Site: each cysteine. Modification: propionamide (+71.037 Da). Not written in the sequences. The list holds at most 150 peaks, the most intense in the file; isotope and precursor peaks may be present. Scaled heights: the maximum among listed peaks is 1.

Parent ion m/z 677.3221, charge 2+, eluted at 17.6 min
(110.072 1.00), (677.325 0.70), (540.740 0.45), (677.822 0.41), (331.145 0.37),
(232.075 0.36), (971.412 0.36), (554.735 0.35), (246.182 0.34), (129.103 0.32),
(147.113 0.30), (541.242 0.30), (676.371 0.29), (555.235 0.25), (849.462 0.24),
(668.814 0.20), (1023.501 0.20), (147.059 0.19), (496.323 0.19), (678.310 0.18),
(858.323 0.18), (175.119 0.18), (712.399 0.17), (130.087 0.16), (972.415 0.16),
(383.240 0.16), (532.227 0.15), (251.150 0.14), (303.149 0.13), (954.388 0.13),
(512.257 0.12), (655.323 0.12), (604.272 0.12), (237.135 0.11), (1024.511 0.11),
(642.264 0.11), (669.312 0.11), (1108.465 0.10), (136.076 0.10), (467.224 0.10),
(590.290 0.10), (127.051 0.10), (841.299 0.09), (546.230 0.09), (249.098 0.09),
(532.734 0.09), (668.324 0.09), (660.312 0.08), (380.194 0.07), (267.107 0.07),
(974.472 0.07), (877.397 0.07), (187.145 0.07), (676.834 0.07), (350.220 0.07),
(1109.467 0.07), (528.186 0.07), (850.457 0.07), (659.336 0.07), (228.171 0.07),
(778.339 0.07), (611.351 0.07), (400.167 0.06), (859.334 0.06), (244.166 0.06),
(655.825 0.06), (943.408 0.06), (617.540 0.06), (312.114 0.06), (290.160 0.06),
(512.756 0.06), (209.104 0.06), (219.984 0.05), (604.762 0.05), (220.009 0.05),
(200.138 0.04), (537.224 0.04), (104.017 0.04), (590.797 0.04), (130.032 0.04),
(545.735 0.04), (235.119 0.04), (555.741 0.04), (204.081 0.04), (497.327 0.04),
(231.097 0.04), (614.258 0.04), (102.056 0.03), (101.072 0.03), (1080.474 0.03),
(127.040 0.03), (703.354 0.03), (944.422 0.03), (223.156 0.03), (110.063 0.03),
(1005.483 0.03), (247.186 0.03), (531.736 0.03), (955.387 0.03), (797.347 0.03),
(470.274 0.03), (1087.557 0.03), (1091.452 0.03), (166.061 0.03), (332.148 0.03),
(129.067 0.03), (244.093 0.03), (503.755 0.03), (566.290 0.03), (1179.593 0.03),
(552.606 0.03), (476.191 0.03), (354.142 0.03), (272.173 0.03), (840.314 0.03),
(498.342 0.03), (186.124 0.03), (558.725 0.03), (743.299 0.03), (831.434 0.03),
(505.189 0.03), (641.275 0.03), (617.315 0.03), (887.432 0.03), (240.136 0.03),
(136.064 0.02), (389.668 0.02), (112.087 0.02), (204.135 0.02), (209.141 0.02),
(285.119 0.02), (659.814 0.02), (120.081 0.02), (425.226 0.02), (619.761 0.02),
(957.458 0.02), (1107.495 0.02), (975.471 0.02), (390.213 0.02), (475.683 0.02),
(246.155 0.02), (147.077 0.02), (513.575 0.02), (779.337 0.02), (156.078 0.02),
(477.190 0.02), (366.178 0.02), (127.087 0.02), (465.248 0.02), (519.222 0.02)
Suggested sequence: CGVCHTDLHVK (confidence 0.99)
Precursor mass error: -2.4 ppm | Backbone bonds with an ion: 10 of 10 | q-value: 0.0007 | Neutral mass: 1352.630 Da | Termini: one end was not made by the enzyme | Order not fixed by the main ion series: none
Fragment assignments: 110.072 imm H; 129.103 y1-H2O; 130.087 y1-NH3; 147.059 a1; 147.113 y1; 204.081 a2; 209.141 int(HV-CO); 223.156 int(LH-CO); 228.171 y2-H2O; 232.075 b2; 237.135 int(HV); 246.182 y2; 247.186 y2 iso1; 251.150 int(LH); 303.149 a3; 312.114 int(CH); 331.145 b3; 332.148 b3 iso1; 350.220 int(LHV); 354.142 int(HTD); 366.178 int(DLH); 383.240 y3; 425.226 y7^2; 465.248 int(DLHV); 467.224 int(HTDL); 496.323 y4; 497.327 y4 iso1; 505.189 b4; 512.257 y8^2; 512.756 y8^2 iso1; 528.186 int(CHTD); 545.735 b9-H2O^2; 554.735 b9^2; 555.235 b9^2 iso1; 555.741 b9^2 iso2; 604.272 b10^2; 611.351 y5; 668.324 precursor-H2O^2; 668.814 precursor-NH3^2; 669.312 precursor-NH3^2 iso1; 677.325 precursor^2; 677.822 precursor^2 iso1; 712.399 y6; 743.299 b6; 840.314 b7-H2O; 849.462 y7; 858.323 b7; 859.334 b7 iso1; 943.408 a8; 971.412 b8; 972.415 b8 iso1; 1005.483 y8-H2O; 1023.501 y8; 1024.511 y8 iso1; 1080.474 a9; 1108.465 b9; 1109.467 b9 iso1; 1179.593 y10

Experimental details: Protein digestion was performed with trypsin. Tandem mass spectra were obtained on Q Exactive.